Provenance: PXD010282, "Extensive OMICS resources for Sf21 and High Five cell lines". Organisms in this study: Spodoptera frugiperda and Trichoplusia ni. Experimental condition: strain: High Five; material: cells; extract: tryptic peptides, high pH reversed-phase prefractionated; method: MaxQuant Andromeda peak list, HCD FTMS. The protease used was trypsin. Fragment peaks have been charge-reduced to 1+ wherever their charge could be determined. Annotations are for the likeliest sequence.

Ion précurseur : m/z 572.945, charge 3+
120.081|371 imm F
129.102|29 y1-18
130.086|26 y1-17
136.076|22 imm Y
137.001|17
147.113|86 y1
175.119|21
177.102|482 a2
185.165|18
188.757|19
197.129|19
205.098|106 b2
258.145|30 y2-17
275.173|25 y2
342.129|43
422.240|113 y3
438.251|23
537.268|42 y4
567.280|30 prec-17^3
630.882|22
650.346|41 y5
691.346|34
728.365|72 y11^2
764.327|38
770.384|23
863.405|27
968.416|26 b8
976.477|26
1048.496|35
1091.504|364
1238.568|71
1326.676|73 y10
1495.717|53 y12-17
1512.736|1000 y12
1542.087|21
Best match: GFGEERYEVLDFQK
How sure: 99%
Mods: none | Formula: C78H113N19O25 | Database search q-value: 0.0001 | Protein: Thymidylate kinase (LOC113492125, A0A7E5VAC6) | Taxon: Trichoplusia ni